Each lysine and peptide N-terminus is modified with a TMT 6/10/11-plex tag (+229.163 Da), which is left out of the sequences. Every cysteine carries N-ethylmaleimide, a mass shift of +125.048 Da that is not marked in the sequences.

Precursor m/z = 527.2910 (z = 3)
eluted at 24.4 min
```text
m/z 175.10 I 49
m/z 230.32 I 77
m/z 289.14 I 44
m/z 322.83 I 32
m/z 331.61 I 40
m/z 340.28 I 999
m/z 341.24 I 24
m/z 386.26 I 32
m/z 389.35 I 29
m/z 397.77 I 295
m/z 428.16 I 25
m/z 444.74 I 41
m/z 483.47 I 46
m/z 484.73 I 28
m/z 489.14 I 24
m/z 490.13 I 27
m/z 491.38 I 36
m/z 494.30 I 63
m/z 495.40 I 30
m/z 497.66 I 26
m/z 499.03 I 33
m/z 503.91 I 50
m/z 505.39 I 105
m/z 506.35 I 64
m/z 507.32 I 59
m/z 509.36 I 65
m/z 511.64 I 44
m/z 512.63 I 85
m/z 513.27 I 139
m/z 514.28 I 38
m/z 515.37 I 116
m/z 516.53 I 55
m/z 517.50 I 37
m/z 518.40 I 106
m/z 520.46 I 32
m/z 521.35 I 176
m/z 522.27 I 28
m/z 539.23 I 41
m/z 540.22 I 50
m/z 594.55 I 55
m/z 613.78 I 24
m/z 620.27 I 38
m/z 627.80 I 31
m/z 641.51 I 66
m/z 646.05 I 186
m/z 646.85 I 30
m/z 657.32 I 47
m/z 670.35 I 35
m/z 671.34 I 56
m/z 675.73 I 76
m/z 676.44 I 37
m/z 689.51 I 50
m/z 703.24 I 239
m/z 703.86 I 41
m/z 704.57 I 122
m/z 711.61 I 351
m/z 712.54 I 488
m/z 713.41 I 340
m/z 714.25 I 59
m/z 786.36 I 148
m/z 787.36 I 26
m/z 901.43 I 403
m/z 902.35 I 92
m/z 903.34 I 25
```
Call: YTYEDFKR (secure)
PTMs: only the fixed ones
Elemental formula: C68[13C]8H112N14[15N]2O20
Mass error: +4.0 ppm
Backbone bonds with an ion: 5 of 7
From protein: Receptor-type tyrosine-protein phosphatase eta (Ptprj, Q64455)
Observed mass: 1578.851 Da
Order not fixed by the main ion series: Y1-T2, F6-K7
Peak labels: y1+ at 175.10, y3++ at 340.28, y4++ at 397.77, b2+ at 494.30, y2-NH3+ at 515.37, prec-H2O+++ at 521.35, b3+ at 657.32, b7++ at 703.24, b4+ at 786.36, b4+ isotope at 787.36, b5+ at 901.43, b5+ isotope at 902.35

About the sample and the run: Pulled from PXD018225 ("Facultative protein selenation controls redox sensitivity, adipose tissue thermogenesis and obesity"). The sample was prepared from Mus musculus. Enzymatic digestion was performed using trypsin. The mass spectrometer used was LTQ Orbitrap Velos, with CID as the fragmentation method. Fragments were measured at unit resolution, so match them within 0.5 m/z.